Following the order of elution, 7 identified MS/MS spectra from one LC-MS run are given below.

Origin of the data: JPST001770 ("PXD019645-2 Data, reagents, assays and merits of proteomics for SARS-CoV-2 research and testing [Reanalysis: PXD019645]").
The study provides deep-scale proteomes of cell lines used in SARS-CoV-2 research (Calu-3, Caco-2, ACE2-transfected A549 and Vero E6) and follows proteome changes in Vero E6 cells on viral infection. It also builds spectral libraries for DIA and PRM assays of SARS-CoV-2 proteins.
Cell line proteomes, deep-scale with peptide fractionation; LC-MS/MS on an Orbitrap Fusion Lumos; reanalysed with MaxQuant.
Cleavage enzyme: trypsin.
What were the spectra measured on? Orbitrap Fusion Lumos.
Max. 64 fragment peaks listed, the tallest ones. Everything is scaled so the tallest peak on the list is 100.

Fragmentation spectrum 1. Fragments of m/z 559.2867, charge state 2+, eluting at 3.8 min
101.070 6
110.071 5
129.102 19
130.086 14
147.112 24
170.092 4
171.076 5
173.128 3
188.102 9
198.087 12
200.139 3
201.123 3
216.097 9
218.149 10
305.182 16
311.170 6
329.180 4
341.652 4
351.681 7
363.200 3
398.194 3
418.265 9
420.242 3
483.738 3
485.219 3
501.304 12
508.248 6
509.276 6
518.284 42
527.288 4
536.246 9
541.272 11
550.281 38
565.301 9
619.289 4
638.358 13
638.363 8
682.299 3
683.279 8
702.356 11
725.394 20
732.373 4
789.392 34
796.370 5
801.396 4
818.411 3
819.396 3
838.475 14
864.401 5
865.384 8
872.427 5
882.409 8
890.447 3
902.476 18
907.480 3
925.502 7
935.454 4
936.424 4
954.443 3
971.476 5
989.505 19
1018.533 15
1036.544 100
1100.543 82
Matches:
1) QSLSHM[Oxidation]LSAK 99%
PTMs: oxidation on M6
Molecular formula: C46H80N14O16S
Precursor error: -0.8 ppm
Intensity explained: 53%
Marked peaks: y1 at 147.112, y2 at 218.149, y3 at 305.182, y4 at 418.265, y5 at 565.301, y6 at 702.356, y6^2+ at 351.681, y7 at 789.392, y8 at 902.476, y9 at 989.505, b2 at 216.097, b3 at 329.180, y1-18 at 129.102, y1-17 at 130.086, y2-18 at 200.139, y2-17 at 201.123, y5-64 at 501.304, y6-64 at 638.358, y7-64 at 725.394, y8-64 at 838.475, y9-64 at 925.502, b2-18 at 198.087, b3-18 at 311.170, b5-17 at 536.246, b6-18 at 682.299, b6-17 at 683.279, b6-18^2+ at 341.652, b7-17 at 796.370, b7-18^2+ at 398.194, b8-18 at 882.409, a1 at 101.070, a2 at 188.102, p-64^2+ at 527.288, p-18^2+ at 550.281, int(LSHM[Oxidation]) at 485.219, Imm-H at 110.071

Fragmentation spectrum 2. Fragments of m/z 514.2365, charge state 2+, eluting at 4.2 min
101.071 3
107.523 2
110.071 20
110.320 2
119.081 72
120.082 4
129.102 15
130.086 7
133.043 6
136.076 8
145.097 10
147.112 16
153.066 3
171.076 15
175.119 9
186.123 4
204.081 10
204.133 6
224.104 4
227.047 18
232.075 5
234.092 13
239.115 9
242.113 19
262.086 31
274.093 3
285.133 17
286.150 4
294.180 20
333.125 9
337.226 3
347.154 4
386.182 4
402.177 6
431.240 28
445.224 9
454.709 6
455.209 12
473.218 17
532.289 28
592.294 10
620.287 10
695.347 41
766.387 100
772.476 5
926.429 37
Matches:
1) TC[Carbamidomethyl]AYTHFK 99%
PTMs: carbamidomethylation on C2
Molecular formula: C46H66N12O13S
Precursor error: -0.8 ppm
Intensity explained: 64%
Marked peaks: y1 at 147.112, y2 at 294.180, y3 at 431.240, y4 at 532.289, y5 at 695.347, y6 at 766.387, y7 at 926.429, b2 at 262.086, b3 at 333.125, y1-18 at 129.102, y1-17 at 130.086, y7-18^2+ at 454.709, a2 at 234.092, int(C[Carbamidomethyl]A-28) at 204.081, int(C[Carbamidomethyl]A) at 232.075, int(TH) at 239.115, int(HF) at 285.133, int(THF) at 386.182, int(YTH) at 402.177, Imm-H at 110.071, Imm-F at 120.082, Imm-C(cam) at 133.043, Imm-Y at 136.076

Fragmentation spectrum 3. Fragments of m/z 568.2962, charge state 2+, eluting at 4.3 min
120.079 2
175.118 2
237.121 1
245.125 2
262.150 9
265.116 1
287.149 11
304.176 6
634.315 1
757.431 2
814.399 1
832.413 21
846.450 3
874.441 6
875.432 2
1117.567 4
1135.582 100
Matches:
1) FRPTSVGESR 90%
PTMs: none
Molecular formula: C48H78N16O16
Precursor error: -0.3 ppm
Intensity explained: 94%
Marked peaks: y1 at 175.118, y2 at 262.150, y6 at 634.315, y8 at 832.413, b2 at 304.176, b8 at 874.441, y2-17 at 245.125, y8-18 at 814.399, b2-17 at 287.149, a8 at 846.450, p at 1135.582, Imm-F at 120.079

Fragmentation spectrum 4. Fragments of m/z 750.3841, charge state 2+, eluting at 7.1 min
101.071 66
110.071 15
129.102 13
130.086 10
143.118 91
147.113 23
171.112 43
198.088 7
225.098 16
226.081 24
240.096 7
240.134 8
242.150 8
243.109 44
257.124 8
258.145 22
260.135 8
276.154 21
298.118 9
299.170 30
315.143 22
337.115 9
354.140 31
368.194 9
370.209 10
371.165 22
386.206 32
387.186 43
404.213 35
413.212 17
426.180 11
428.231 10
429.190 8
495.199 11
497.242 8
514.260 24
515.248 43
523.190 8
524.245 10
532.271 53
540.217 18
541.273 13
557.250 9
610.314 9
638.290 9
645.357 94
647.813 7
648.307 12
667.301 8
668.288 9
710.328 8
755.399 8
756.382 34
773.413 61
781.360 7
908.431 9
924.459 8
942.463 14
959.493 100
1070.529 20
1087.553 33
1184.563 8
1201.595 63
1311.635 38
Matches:
1) AVQNQWQLQQEK 99%
PTMs: none
Molecular formula: C65H102N20O21
Precursor error: +0.5 ppm
Intensity explained: 81%
Marked peaks: y1 at 147.113, y2 at 276.154, y3 at 404.213, y4 at 532.271, y5 at 645.357, y6 at 773.413, y7 at 959.493, y8 at 1087.553, y9 at 1201.595, b2 at 171.112, b3 at 299.170, b4 at 413.212, b5 at 541.273, y1-18 at 129.102, y1-17 at 130.086, y2-18 at 258.145, y3-18 at 386.206, y3-17 at 387.186, y4-18 at 514.260, y4-17 at 515.248, y6-18 at 755.399, y6-17 at 756.382, y7-17 at 942.463, y8-17 at 1070.529, y9-17 at 1184.563, y10-18 at 1311.635, b5-17 at 524.245, b6-17 at 710.328, a2 at 143.118, int(QL) at 242.150, int(QN) at 243.109, int(QQ) at 257.124, int(QW) at 315.143, int(QLQ) at 370.209, int(QNQ) at 371.165, int(WQL) at 428.231, int(NQW) at 429.190, Imm-Q at 101.071

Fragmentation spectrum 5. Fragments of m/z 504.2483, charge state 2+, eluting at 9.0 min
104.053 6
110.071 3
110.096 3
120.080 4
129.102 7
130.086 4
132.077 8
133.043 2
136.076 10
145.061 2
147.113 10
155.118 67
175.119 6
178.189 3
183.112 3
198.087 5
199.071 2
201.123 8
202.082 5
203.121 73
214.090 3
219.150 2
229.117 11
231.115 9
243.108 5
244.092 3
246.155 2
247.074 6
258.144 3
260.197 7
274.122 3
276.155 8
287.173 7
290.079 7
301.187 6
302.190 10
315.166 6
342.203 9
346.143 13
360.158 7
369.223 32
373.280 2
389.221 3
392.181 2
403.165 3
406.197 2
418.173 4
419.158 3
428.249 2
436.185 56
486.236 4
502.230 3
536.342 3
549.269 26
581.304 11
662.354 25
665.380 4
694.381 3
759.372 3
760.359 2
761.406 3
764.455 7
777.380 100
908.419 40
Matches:
1) VMDLIC[Carbamidomethyl]EK 99%
PTMs: carbamidomethylation on C6
Molecular formula: C42H74N10O14S2
Precursor error: -0.7 ppm
Intensity explained: 64%
Marked peaks: y1 at 147.113, y2 at 276.155, y3 at 436.185, y4 at 549.269, y5 at 662.354, y6 at 777.380, y7 at 908.419, b2 at 231.115, b3 at 346.143, y1-18 at 129.102, y1-17 at 130.086, y2-18 at 258.144, y3-18 at 418.173, y3-17 at 419.158, y6-18 at 759.372, y6-17 at 760.359, a2 at 203.121, int(DL-28) at 201.123, int(DL) at 229.117, int(MD) at 247.074, int(IC[Carbamidomethyl]) at 274.122, int(C[Carbamidomethyl]E) at 290.079, int(DLI) at 342.203, int(MDL) at 360.158, int(IC[Carbamidomethyl]E) at 403.165, int(DLIC[Carbamidomethyl]) at 502.230, Imm-M at 104.053, Imm-C(cam) at 133.043

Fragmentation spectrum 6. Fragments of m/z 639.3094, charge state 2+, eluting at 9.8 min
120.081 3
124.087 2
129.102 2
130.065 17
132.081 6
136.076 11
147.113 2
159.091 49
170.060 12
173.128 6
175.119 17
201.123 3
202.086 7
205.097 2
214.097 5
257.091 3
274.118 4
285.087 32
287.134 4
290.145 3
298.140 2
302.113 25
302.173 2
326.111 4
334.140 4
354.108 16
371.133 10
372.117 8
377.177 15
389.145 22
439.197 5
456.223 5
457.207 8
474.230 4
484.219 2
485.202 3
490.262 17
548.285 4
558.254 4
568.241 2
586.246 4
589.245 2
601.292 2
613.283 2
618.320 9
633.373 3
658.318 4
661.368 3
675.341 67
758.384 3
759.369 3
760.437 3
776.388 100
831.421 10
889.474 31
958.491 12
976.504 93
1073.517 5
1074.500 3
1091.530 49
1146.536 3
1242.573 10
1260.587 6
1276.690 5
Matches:
1) WDSLTGQLSDR 99%
PTMs: none
Molecular formula: C54H84N16O20
Precursor error: -0.4 ppm
Intensity explained: 71%
Marked peaks: y1 at 175.119, y2 at 290.145, y3 at 377.177, y4 at 490.262, y5 at 618.320, y6 at 675.341, y7 at 776.388, y8 at 889.474, y9 at 976.504, y10 at 1091.530, b2 at 302.113, b3 at 389.145, y5-17 at 601.292, y6-17 at 658.318, y7-18 at 758.384, y7-17 at 759.369, y9-18 at 958.491, y10-18 at 1073.517, y10-17 at 1074.500, b3-18 at 371.133, b4-18 at 484.219, a2 at 274.118, int(SL-28) at 173.128, int(SL) at 201.123, int(TGQ) at 287.134, int(SLT) at 302.173, Imm-W at 159.091

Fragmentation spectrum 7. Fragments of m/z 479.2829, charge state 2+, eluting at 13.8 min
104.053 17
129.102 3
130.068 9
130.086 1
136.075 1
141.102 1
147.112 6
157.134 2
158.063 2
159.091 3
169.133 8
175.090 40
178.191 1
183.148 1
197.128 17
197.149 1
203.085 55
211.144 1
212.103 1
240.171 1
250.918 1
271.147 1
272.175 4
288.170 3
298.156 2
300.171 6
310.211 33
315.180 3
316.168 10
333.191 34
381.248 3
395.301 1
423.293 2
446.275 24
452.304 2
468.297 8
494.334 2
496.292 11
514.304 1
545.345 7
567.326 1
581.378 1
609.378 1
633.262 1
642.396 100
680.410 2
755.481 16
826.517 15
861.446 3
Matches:
1) MAIPVLWK 99%
PTMs: none
Molecular formula: C47H76N10O9S
Precursor error: -0.5 ppm
Intensity explained: 90%
Marked peaks: y1 at 147.112, y2 at 333.191, y3 at 446.275, y4 at 545.345, y5 at 642.396, y6 at 755.481, y7 at 826.517, b2 at 203.085, b3 at 316.168, y1-18 at 129.102, y1-17 at 130.086, y2-18 at 315.180, b3-18 at 298.156, a2 at 175.090, a3 at 288.170, int(PV-28) at 169.133, int(IP-28) at 183.148, int(PV) at 197.128, int(IP) at 211.144, int(LW-28) at 272.175, int(LW) at 300.171, int(IPV) at 310.211, int(AIPV) at 381.248, int(IPVL) at 423.293, int(PVLW) at 496.292, Imm-M at 104.053, Imm-W at 159.091